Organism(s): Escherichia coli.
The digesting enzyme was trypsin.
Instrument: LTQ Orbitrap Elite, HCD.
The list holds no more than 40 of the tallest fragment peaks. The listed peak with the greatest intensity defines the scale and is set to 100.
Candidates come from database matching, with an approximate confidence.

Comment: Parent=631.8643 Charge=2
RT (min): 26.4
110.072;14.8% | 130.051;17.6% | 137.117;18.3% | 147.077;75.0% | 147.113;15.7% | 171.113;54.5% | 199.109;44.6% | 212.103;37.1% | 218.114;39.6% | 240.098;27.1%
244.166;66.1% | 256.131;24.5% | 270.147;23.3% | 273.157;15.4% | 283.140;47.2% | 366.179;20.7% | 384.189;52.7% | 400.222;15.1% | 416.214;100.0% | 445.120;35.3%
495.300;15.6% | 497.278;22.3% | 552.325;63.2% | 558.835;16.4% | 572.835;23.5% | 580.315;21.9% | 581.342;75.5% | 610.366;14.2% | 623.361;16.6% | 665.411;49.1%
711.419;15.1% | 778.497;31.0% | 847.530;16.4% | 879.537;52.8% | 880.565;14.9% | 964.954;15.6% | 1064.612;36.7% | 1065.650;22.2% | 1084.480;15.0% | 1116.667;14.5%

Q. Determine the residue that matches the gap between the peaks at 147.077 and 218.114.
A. The gap comes to 71.037. The residue that fits is alanine (A), residue mass 71.037.

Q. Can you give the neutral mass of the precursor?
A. Neutral mass: 1261.714 Da; formula: (m/z − 1.00728) × 2.

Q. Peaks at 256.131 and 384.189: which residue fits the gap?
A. With a residue mass of 128.059, glutamine (Q) matches the gap of 128.058.

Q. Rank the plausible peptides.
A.
* TPGQTLLK(+8)PTAQ (very high)

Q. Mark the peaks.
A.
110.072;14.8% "none" | 130.051;17.6% "y_1-NH3" | 137.117;18.3% "none" | 147.077;75.0% "y_1" | 147.113;15.7% "none" | 171.113;54.5% "a_2" | 199.109;44.6% "b_2" | 212.103;37.1% "none" | 218.114;39.6% "y_2" | 240.098;27.1% "none"
244.166;66.1% "none" | 256.131;24.5% "b_3" | 270.147;23.3% "internal-PTA" | 273.157;15.4% "none" | 283.140;47.2% "internal-PGQ" | 366.179;20.7% "b_4-H2O" | 384.189;52.7% "b_4" | 400.222;15.1% "internal-GQTL" | 416.214;100.0% "y_4" | 445.120;35.3% "none"
495.300;15.6% "y_9-H2O^2" | 497.278;22.3% "internal-PGQTL" | 552.325;63.2% "y_5" | 558.835;16.4% "b_11^2" | 572.835;23.5% "y_11-NH3^2" | 580.315;21.9% "b_6-H2O" | 581.342;75.5% "y_11^2" | 610.366;14.2% "internal-PGQTLL" | 623.361;16.6% "precursor-NH3^2" | 665.411;49.1% "y_6"
711.419;15.1% "b_7" | 778.497;31.0% "y_7" | 847.530;16.4% "b_8" | 879.537;52.8% "y_8" | 880.565;14.9% "none" | 964.954;15.6% "none" | 1064.612;36.7% "y_10" | 1065.650;22.2% "none" | 1084.480;15.0% "none" | 1116.667;14.5% "b_11"